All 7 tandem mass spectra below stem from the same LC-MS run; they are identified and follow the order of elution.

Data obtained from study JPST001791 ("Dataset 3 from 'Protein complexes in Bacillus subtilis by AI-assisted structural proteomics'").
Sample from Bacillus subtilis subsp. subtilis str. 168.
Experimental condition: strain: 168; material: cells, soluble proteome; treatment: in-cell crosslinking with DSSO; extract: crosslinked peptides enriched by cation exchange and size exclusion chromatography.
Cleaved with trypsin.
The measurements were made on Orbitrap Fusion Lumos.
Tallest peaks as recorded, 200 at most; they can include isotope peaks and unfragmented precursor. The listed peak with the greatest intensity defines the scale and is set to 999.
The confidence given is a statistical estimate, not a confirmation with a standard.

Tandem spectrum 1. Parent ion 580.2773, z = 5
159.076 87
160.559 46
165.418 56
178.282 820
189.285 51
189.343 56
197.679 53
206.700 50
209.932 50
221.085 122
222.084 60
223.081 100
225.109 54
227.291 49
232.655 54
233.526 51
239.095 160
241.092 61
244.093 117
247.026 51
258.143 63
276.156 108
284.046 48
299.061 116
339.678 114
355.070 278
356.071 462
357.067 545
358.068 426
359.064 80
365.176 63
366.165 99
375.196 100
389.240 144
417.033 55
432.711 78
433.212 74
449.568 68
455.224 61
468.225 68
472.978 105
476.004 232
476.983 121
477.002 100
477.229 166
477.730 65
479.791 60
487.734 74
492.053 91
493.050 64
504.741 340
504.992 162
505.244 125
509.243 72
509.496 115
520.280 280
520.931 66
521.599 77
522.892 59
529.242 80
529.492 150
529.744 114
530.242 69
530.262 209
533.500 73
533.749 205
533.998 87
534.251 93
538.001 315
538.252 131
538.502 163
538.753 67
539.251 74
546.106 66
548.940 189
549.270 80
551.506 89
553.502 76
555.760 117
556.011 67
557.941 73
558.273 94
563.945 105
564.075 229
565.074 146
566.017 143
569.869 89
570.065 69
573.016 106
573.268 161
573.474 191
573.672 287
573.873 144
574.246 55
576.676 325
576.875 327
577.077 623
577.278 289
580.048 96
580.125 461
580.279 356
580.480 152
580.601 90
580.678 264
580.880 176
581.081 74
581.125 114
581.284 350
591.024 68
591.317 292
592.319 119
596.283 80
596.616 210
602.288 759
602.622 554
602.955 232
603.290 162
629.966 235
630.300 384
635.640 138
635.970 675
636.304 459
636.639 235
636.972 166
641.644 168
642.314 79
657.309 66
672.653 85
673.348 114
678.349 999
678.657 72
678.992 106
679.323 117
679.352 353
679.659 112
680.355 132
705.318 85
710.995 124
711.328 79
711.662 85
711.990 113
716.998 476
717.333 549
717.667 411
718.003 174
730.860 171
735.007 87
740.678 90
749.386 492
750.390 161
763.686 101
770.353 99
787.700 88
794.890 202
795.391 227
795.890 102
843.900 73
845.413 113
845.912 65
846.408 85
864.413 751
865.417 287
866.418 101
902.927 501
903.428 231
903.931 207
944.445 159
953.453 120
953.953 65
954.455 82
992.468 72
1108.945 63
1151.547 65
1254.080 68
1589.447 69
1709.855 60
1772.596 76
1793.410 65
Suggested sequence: TAIHKQEDTHLADQTDTQDASAMIEK
Posterior probability: 99%
Other contenders: none in contention
Calculated mass: 2896.3509 Da
Precursor mass error: -0.3 ppm
Intensity explained: 50%
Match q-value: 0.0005
Measured neutral mass: 2896.350 Da
Assigned peaks: 678.349: y6, 602.288: b16+++, 864.413: y8, 635.970: b17+++, 577.077: parent-NH3^5 M+1, 602.622: b16+++ M+1, 717.333: b19+++ M+1, 902.927: b16++, 749.386: y7, 716.998: b19+++, 636.304: b17+++ M+1, 717.667: b19+++ M+2, 580.279: parent^5, 576.875: parent-NH3^5, 576.676: parent-H2O^5, 591.317: y5, 577.278: parent-NH3^5 M+2, 865.417: y8 M+1, 520.280: y4, 580.678: parent^5 M+2, 636.639: b17+++ M+2, 602.955: b16+++ M+2, 903.428: b16++ M+1, 795.391: b14++ M+1, 530.262: b14+++, 903.931: b16++ M+2, 794.890: b14++, 580.880: parent^5 M+3, 718.003: b19+++ M+3, 730.860: b13++, 636.972: b17+++ M+3, 603.290: b16+++ M+3, 750.390: y7 M+1, 944.445: b17-H2O++, 580.480: parent^5 M+1, 389.240: y3, 953.453: b17++, 592.319: y5 M+1, 679.323: b18+++ M+2, 244.093: DQ internal, 673.348: b12++, 339.678: y6++, 845.413: b15++, 679.659: b18+++ M+3, 276.156: y2, 678.992: b18+++ M+1, 563.945: b15+++, 795.890: b14++ M+2, 866.418: y8 M+2, 375.196: y7++, 740.678: b20+++, 159.076: AS internal, 846.408: b15++ M+2, 954.455: b17++ M+2, 432.711: y8++, 433.212: y8++ M+1, 487.734: y9-H2O++, 992.468: y9, 678.657: b18+++, 845.912: b15++ M+1, 953.953: b17++ M+1, 258.143: y2-H2O

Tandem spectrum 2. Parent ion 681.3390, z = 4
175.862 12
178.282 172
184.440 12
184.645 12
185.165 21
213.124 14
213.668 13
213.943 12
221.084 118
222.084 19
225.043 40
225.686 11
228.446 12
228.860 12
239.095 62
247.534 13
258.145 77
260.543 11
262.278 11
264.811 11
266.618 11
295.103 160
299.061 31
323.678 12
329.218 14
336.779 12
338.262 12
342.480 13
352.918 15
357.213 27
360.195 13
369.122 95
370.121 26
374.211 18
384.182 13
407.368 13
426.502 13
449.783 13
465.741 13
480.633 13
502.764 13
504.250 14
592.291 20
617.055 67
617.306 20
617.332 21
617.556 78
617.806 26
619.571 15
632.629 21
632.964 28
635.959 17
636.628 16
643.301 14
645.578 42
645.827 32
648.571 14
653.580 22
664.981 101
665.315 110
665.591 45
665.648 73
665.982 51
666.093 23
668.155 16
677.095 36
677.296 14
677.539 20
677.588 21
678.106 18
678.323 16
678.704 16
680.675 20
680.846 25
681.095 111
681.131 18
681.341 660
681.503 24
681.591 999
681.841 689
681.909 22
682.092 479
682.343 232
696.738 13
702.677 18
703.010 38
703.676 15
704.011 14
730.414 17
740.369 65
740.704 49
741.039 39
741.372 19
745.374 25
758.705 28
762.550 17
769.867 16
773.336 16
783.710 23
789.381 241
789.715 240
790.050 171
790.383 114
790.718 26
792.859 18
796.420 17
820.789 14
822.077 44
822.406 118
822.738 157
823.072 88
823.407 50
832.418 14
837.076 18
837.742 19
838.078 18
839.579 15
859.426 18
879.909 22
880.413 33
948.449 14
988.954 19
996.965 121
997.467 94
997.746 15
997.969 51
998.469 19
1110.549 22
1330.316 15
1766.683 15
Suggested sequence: SGLVM[Oxidation]LLPHGYEGQGPEHSSGRIER
Posterior probability: 90%
Other contenders: none in contention
Calculated mass: 2721.3293 Da
Precursor mass error: -0.9 ppm
Intensity explained: 68%
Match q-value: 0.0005
Measured neutral mass: 2721.327 Da
Assigned peaks: 681.591: parent++++ M+1, 681.841: parent++++ M+2, 681.341: parent++++, 682.092: parent++++ M+3, 789.381: y21+++, 789.715: y21+++ M+1, 790.050: y21+++ M+2, 822.738: y22+++ M+1, 996.965: y18++, 822.406: y22+++, 790.383: y21+++ M+3, 665.315: y18+++ M+1, 664.981: y18+++, 997.467: y18++ M+1, 823.072: y22+++ M+2, 258.145: b3, 665.648: y18+++ M+2, 617.055: y22++++, 740.369: y20+++, 665.982: y18+++ M+3, 997.969: y18++ M+2, 823.407: y22+++ M+3, 740.704: y20+++ M+1, 741.039: y20+++ M+2, 703.010: y19+++ M+1, 880.413: y16++ M+1, 632.964: y17+++ M+1, 357.213: b4, 879.909: y16++, 632.629: y17+++, 617.332: b6, 617.306: y22++++ M+1, 998.469: y18++ M+3, 741.372: y20+++ M+3, 702.677: y19+++, 374.211: M[Oxidation]LL internal, 730.414: b7, 769.867: y14++, 504.250: b5, 329.218: a4, 948.449: y17++, 360.195: LVM[Oxidation] internal

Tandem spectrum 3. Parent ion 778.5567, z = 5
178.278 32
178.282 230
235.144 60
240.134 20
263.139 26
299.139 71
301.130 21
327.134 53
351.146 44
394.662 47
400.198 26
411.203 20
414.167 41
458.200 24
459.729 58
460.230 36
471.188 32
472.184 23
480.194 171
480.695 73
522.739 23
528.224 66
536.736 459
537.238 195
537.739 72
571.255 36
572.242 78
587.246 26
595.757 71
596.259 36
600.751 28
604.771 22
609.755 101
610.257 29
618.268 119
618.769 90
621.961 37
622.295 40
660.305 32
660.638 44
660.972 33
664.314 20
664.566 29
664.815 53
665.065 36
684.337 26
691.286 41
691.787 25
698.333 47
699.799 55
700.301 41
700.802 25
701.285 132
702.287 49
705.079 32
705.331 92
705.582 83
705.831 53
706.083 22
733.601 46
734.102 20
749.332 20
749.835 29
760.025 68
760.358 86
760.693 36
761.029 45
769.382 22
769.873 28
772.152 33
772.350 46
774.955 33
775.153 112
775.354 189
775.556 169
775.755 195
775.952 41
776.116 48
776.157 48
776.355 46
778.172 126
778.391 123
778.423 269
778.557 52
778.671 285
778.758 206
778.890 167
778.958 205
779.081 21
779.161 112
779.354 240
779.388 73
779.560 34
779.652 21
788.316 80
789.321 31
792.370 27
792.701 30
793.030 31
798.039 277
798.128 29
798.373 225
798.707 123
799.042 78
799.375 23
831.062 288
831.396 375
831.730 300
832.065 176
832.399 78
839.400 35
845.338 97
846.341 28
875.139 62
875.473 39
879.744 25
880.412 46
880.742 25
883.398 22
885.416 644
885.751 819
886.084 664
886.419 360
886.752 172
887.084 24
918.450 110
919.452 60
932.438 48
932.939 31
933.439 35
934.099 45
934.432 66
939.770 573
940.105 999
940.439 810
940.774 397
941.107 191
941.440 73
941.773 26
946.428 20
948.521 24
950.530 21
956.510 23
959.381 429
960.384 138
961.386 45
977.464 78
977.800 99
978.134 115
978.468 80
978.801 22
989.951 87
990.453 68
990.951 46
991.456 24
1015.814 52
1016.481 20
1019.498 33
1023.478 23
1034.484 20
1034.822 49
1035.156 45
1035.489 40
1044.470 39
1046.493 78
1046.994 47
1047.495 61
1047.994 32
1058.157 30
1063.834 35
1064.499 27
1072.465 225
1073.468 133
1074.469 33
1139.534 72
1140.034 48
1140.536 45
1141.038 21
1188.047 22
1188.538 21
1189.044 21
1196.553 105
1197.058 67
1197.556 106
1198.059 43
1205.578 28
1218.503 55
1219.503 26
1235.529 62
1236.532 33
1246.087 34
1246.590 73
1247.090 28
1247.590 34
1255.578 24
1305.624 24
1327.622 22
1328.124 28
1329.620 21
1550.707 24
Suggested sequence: REGDNESGNLYYVNWLDWKDETGQTPHLC[+71.0371]YSK
Posterior probability: 90%
Other contenders: none in contention
Measured neutral mass: 3887.747 Da
Assigned peaks: 940.105: y22+++ M+1, 885.751: y21+++ M+1, 940.439: y22+++ M+2, 886.084: y21+++ M+2, 885.416: y21+++, 939.770: y22+++, 536.736: b10++, 959.381: b9, 940.774: y22+++ M+3, 831.396: y20+++ M+1, 886.419: y21+++ M+3, 831.730: y20+++ M+2, 831.062: y20+++, 798.039: y19+++, 1072.465: b10, 798.373: y19+++ M+1, 778.758: parent^5 M+1, 778.958: parent^5 M+2, 537.238: b10++ M+1, 775.354: y13++, 832.065: y20+++ M+3, 480.194: b9++, 960.384: b9 M+1, 1073.468: b10 M+1, 701.285: b6, 798.707: y19+++ M+2, 618.268: b11++, 978.134: y23+++ M+2, 775.153: parent-NH3^5, 779.161: parent^5 M+3, 918.450: y7, 1197.556: y19++ M+2, 1196.553: y19++, 609.755: b11-NH3++, 977.800: y23+++ M+1, 845.338: b8, 618.769: b11++ M+1, 989.951: y16++, 760.358: y18+++ M+1, 788.316: b7, 978.468: y23+++ M+3, 977.464: y23+++, 799.042: y19+++ M+3, 1046.493: y17++, 572.242: b5, 480.695: b9++ M+1, 1246.590: y20++ M+1, 537.739: b10++ M+2, 1139.534: y18++, 299.139: YY-CO internal, 760.025: y18+++, 990.453: y16++ M+1, 1197.058: y19++ M+1, 528.224: b10-NH3++, 1235.529: b11, 1047.495: y17++ M+2, 919.452: y7 M+1, 235.144: YV-CO internal, 459.729: y7++, 699.799: b12++, 1218.503: b11-NH3, 327.134: YY internal, 778.557: parent^5, 702.287: b6 M+1, 1034.822: y25+++ M+1, 1140.034: y18++ M+1, 932.438: y15++, 1046.994: y17++ M+1, 394.662: b7++, 990.951: y16++ M+2, 772.350: PHLC[+71.0371]YS internal, 1035.156: y25+++ M+2, 761.029: y18+++ M+3, 961.386: b9 M+2, 1140.536: y18++ M+2, 351.146: b6++, 660.638: y16+++ M+1, 1198.059: y19++ M+3, 700.301: b12++ M+1, 414.167: b8-H2O++, 691.286: b12-NH3++, 1035.489: y25+++ M+3, 622.295: y15+++ M+1, 1044.470: a10, 621.961: y15+++, 571.255: y4, 760.693: y18+++ M+2, 460.230: y7++ M+1, 839.400: y14++, 933.439: y15++ M+2, 1247.590: y20++ M+3, 1246.087: y20++, 774.955: parent-H2O^5, 660.972: y16+++ M+2, 1019.498: y8, 1236.532: b11 M+1, 1074.469: b10 M+2, 660.305: y16+++, 471.188: b9-H2O++, 1047.994: y17++ M+3, 932.939: y15++ M+1, 789.321: b7 M+1, 610.257: b11-NH3++ M+1, 749.835: b13++ M+1, 1247.090: y20++ M+2, 846.341: b8 M+1, 1328.124: y21++ M+1, 1219.503: b11-NH3 M+1, 400.198: VNW internal, 263.139: YV internal, 684.337: y5, 691.787: b12-NH3++ M+1, 700.802: b12++ M+2, 991.456: y16++ M+3, 1305.624: y11, 458.200: b4, 1327.622: y21++, 1188.047: y19-NH3++, 1141.038: y18++ M+3, 1189.044: y19-NH3++ M+2, 1188.538: y19-NH3++ M+1, 301.130: NW internal, 1034.484: y25+++, 749.332: b13++, 411.203: y6++

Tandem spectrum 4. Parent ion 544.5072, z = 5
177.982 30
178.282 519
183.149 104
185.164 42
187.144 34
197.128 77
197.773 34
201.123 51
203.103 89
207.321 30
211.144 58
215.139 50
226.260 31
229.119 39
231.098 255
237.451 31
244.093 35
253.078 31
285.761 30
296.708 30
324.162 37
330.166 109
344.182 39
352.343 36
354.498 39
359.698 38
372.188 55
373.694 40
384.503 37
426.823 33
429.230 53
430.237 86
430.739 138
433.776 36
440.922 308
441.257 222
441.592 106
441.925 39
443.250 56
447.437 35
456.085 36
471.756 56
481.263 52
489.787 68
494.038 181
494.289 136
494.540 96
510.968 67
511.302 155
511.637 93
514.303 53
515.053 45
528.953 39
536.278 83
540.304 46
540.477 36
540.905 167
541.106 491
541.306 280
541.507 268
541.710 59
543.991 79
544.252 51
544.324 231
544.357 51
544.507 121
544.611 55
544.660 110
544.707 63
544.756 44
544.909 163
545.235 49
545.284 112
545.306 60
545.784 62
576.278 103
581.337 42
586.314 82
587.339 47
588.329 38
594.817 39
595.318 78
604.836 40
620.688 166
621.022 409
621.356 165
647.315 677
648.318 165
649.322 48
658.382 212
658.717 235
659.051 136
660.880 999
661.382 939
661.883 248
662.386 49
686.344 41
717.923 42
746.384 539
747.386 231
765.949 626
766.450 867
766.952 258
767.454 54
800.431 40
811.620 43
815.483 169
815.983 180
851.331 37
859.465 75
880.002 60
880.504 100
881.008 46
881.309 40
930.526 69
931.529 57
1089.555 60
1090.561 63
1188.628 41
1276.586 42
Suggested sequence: KDGAFGAVLTEVPIPEIDKHEVLIK
Posterior probability: 90%
Other contenders: none in contention
Calculated mass: 2717.5004 Da
Precursor mass error: -0.3 ppm
Intensity explained: 72%
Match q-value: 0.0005
Measured neutral mass: 2717.500 Da
Assigned peaks: 660.880: y11++, 661.382: y11++ M+1, 766.450: y13++ M+1, 647.315: b7, 765.949: y13++, 746.384: b8, 541.106: parent-NH3^5, 440.922: y11+++, 541.306: parent-NH3^5 M+1, 541.507: parent-NH3^5 M+2, 766.952: y13++ M+2, 231.098: TE internal, 661.883: y11++ M+2, 658.717: y17+++ M+1, 747.386: b8 M+1, 441.257: y11+++ M+1, 658.382: y17+++, 815.983: y14++ M+1, 815.483: y14++, 540.905: parent-H2O^5, 620.688: y16+++, 648.318: b7 M+1, 544.909: parent^5 M+2, 659.051: y17+++ M+2, 544.507: parent^5, 330.166: TEV internal, 441.592: y11+++ M+2, 183.149: PI-CO internal, 576.278: b6, 880.504: y15++ M+1, 203.103: TE-CO internal, 430.237: b9++, 536.278: b11-H2O++, 197.128: VP internal, 859.465: b9, 930.526: y16++, 510.968: y13+++, 544.707: parent^5 M+1, 1090.561: b11 M+1, 1089.555: b11, 880.002: y15++, 541.710: parent-NH3^5 M+3, 211.144: PI internal, 471.756: b10-H2O++, 443.250: VLTE internal, 372.188: b4, 767.454: y13++ M+3, 201.123: EV-CO internal, 215.139: LT internal, 662.386: y11++ M+3, 649.322: b7 M+2, 881.008: y15++ M+2, 1188.628: b12, 373.694: b8++, 344.182: LTE internal, 441.925: y11+++ M+3, 229.119: EV internal, 594.817: b12++, 324.162: b7++, 433.776: y7++, 244.093: DGA internal, 187.144: y3++

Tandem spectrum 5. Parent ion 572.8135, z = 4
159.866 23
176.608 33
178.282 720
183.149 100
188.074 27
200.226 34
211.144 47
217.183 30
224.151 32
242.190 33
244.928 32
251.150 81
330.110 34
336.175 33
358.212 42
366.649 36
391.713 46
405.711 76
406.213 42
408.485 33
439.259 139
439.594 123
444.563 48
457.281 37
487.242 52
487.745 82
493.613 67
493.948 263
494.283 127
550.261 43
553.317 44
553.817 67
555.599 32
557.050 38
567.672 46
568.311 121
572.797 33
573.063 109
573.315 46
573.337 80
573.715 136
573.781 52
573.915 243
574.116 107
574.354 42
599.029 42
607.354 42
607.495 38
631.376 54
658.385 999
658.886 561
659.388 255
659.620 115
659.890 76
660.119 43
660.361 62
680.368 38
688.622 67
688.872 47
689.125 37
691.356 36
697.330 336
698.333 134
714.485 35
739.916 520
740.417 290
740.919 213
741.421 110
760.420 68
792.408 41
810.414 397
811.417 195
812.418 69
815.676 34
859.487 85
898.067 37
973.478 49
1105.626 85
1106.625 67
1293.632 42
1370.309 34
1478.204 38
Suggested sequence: LHPSDFIYPIFVVEGLEGKK
Posterior probability: 90%
Other contenders: none in contention
Calculated mass: 2287.2253 Da
Precursor mass error: -0.2 ppm
Intensity explained: 62%
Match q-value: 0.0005
Measured neutral mass: 2287.225 Da
Assigned peaks: 658.385: y12++, 658.886: y12++ M+1, 739.916: y13++, 810.414: b7, 697.330: b6, 740.417: y13++ M+1, 659.388: y12++ M+2, 740.919: y13++ M+2, 811.417: b7 M+1, 439.259: y12+++, 698.333: b6 M+1, 439.594: y12+++ M+1, 568.311: parent-H2O++++, 741.421: y13++ M+3, 183.149: PI-CO internal, 859.487: y8, 1105.626: y10, 251.150: b2, 405.711: b7++, 659.890: y12++ M+3, 812.418: b7 M+2, 760.420: y7, 1106.625: y10 M+1, 493.613: y13+++, 631.376: y6, 487.242: b8++, 973.478: b8, 211.144: PI internal, 553.317: y10++, 550.261: b5, 406.213: b7++ M+1, 358.212: PIF internal, 792.408: b7-H2O, 457.281: PIFV internal

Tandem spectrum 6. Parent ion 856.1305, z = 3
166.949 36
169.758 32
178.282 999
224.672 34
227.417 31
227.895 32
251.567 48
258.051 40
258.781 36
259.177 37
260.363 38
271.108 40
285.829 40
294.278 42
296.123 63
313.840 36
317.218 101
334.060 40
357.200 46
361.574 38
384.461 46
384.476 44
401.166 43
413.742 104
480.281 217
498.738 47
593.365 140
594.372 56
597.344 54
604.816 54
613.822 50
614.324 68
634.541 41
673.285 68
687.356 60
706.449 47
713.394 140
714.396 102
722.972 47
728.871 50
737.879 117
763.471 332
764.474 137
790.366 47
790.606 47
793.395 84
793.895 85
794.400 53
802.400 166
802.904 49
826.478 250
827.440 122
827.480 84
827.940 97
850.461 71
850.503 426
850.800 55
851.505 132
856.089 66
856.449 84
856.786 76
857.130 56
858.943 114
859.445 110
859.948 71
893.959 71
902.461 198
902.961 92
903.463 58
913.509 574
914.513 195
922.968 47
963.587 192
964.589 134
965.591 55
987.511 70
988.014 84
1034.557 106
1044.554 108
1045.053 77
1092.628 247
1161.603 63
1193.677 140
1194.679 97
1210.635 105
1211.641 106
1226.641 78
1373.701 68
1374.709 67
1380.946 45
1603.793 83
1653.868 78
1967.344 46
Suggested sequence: RAEIGSVLSPSEFTEISGLLYAVK
Posterior probability: 99%
Other contenders: none in contention
Calculated mass: 2565.3690 Da
Precursor mass error: +0.3 ppm
Intensity explained: 69%
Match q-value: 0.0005
Measured neutral mass: 2565.370 Da
Assigned peaks: 913.509: b9, 850.503: y8, 763.471: y7, 826.478: b8, 1092.628: y10, 480.281: y4, 902.461: b17++, 914.513: b9 M+1, 963.587: y9, 802.400: b15++, 1193.677: y11, 593.365: y5, 713.394: b7, 764.474: y7 M+1, 964.589: y9 M+1, 851.505: y8 M+1, 827.440: y15++, 737.879: b14++, 858.943: b16++, 859.445: b16++ M+1, 1210.635: b23++, 413.742: b8++, 714.396: b7 M+1, 317.218: y3, 1194.679: y11 M+1, 827.940: y15++ M+1, 902.961: b17++ M+1, 793.895: b15-H2O++ M+1, 793.395: b15-H2O++, 988.014: b19++ M+1, 827.480: b8 M+1, 1603.793: b15, 1653.868: y15, 1226.641: b12, 850.461: parent-NH3+++, 859.948: b16++ M+2, 987.511: b19++, 614.324: b6, 1373.701: b13, 1374.709: b13 M+1, 1161.603: y22-NH3++, 687.356: b13++, 903.463: b17++ M+2, 594.372: y5 M+1, 850.800: parent-NH3+++ M+1, 965.591: y9 M+2, 597.344: y11++, 604.816: b12-H2O++, 794.400: b15-H2O++ M+2, 728.871: b14-H2O++, 613.822: b12++, 802.904: b15++ M+1, 706.449: y6, 357.200: b7++, 401.166: SPSE internal

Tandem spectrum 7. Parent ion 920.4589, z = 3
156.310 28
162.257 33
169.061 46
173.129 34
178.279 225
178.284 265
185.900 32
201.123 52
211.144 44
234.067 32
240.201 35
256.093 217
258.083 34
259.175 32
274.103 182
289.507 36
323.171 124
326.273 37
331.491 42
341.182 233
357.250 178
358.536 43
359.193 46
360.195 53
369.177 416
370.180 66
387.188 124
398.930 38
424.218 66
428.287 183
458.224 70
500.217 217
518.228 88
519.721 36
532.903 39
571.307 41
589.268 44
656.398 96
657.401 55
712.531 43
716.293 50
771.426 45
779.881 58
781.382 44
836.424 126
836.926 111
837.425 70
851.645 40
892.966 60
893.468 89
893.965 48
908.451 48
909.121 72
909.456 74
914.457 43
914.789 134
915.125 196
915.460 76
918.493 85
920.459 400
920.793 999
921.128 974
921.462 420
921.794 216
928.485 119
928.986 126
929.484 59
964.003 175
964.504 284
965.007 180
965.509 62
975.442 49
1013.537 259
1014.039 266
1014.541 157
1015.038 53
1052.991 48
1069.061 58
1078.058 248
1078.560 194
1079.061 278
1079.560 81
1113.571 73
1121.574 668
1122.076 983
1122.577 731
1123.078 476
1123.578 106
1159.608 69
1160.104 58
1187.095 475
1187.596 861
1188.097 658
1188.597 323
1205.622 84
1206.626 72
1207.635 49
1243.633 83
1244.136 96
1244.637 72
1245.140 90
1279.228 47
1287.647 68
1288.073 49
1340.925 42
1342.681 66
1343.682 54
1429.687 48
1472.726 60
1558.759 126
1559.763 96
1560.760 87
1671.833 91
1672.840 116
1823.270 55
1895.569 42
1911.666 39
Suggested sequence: EGSIMSEVAAIISEHC[+71.0371]LFDLDAPIK
Posterior probability: 90%
Other contenders: none in contention
Measured neutral mass: 2758.355 Da
Assigned peaks: 920.793: parent+++ M+1, 1122.076: y20++ M+1, 921.128: parent+++ M+2, 1187.596: y21++ M+1, 1122.577: y20++ M+2, 1121.574: y20++, 1188.097: y21++ M+2, 1123.078: y20++ M+3, 1187.095: y21++, 921.462: parent+++ M+3, 369.177: b4-H2O, 920.459: parent+++, 1188.597: y21++ M+3, 964.504: y17++ M+1, 1079.061: y19++ M+2, 1014.039: y18++ M+1, 1013.537: y18++, 1078.058: y19++, 256.093: b3-H2O, 500.217: b5-H2O, 915.125: parent-NH3+++ M+1, 1078.560: y19++ M+1, 428.287: y4, 274.103: b3, 965.007: y17++ M+2, 357.250: y3, 964.003: y17++, 1014.541: y18++ M+2, 914.789: parent-NH3+++, 928.986: y16++ M+1, 836.424: y14++, 1558.759: y13, 387.188: b4, 928.485: y16++, 1672.840: y14 M+1, 836.926: y14++ M+1, 1244.136: y22++ M+1, 656.398: y6, 1559.763: y13 M+1, 1671.833: y14, 1245.140: y22++ M+3, 893.468: y15++ M+1, 518.228: b5, 1560.760: y13 M+2, 918.493: y8, 1205.622: y10, 1243.633: y22++, 1079.560: y19++ M+3, 915.460: parent-NH3+++ M+2, 1206.626: y10 M+1, 1244.637: y22++ M+2, 837.425: y14++ M+2, 1342.681: y11, 370.180: b4-H2O M+1, 965.509: y17++ M+3, 892.966: y15++, 929.484: y16++ M+2, 1069.061: y19-H2O++, 779.881: y13++, 657.401: y6 M+1, 1343.682: y11 M+1, 1015.038: y18++ M+3, 201.123: SI internal, 716.293: b7-H2O, 1207.635: y10 M+2, 975.442: b10, 893.965: y15++ M+2, 169.061: b2-H2O, 359.193: a4, 771.426: y7, 211.144: PI internal, 914.457: parent-H2O+++, 173.129: SI-CO internal